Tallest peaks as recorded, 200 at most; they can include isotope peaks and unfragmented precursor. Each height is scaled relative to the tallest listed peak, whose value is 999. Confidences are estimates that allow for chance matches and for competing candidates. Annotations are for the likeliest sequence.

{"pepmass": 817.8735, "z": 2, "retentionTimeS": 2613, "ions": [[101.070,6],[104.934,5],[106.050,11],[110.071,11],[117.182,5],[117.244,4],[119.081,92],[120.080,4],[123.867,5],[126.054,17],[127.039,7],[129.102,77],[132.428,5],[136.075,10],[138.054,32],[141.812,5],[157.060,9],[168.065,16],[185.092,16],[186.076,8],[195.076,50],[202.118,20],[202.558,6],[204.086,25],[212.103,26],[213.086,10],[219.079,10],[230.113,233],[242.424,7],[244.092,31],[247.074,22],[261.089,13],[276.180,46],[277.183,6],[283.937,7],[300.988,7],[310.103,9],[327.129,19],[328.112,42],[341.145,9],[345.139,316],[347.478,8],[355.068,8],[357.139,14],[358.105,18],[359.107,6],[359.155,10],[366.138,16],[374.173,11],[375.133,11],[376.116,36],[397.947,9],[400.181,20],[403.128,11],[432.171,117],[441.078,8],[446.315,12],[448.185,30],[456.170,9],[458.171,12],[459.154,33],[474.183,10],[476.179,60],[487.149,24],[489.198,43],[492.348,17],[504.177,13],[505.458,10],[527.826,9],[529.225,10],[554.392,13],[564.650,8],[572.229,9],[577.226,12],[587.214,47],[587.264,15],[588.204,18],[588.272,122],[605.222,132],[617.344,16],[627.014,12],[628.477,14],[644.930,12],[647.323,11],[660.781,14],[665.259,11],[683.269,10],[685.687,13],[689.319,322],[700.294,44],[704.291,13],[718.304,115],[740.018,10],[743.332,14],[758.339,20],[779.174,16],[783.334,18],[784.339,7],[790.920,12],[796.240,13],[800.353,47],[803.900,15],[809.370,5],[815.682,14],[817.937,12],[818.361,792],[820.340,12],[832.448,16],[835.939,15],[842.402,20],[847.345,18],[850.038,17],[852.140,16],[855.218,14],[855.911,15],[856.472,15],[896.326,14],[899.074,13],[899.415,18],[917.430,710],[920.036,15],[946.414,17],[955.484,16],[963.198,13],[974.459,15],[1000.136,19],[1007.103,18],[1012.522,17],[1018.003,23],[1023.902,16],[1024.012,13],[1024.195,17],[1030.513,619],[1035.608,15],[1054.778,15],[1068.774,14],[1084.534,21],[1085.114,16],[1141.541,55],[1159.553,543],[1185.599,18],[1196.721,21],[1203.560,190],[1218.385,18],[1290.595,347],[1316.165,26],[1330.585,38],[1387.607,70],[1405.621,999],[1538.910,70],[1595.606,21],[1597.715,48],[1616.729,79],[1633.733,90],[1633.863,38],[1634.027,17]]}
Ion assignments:
101.07: Q immonium
185.09: int. PS
202.12: a_2
212.10: b_2-H2O
213.09: b_2-NH3
219.08: int. DM-CO
230.11: b_2
244.09: int. QD
247.07: int. DM
261.09: int. ME
327.13: b_3-H2O
328.11: b_3-NH3
345.14: b_3
357.14: int. PSGD
358.11: int. DME-H2O
359.11: int. DME-H2O 13C
374.17: int. MEL
375.13: int. QDM
376.12: int. DME
432.17: y_5
448.19: a_4
458.17: b_4-H2O
459.15: b_4-NH3
476.18: b_4
489.20: int. DMEL
504.18: int. QDME
577.23: a_5
587.21: b_5-H2O
588.27: y_6
605.22: b_5
689.32: y_7
700.29: b_6-H2O
718.30: b_6
758.34: y_14-H2O 2+
800.35: b_7-NH3
899.42: y_9-H2O
917.43: y_9
946.41: b_8
1030.51: y_10
1141.54: y_11-H2O
1159.55: y_11
1203.56: b_10
1290.60: y_12
1387.61: y_13-H2O
1405.62: y_13
ID: TQDMELVETRPSGDG
Confidence: 99%
Theoretical neutral mass: 1633.7254 Da | Matched intensity: 67% | Bonds covered: 8 of 14 | Observed mass: 1633.732 Da | Order not fixed by the main ion series: T1-Q2, V7-E8, P11-G15

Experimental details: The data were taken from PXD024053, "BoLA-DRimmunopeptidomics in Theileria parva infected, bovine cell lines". The origin of the sample is Bos taurus. Cell lysis, BoLA-I depletion then BoLA-DR immunoaffinity capture (ILA-21), acid elution, RP-HPLC fractionation with odd/even pooling; nanoLC-MS/MS on PepMap C18, HCD top20 on Orbitrap Fusion Lumos or Q Exactive HF-X. No protease was used to prepare these peptides.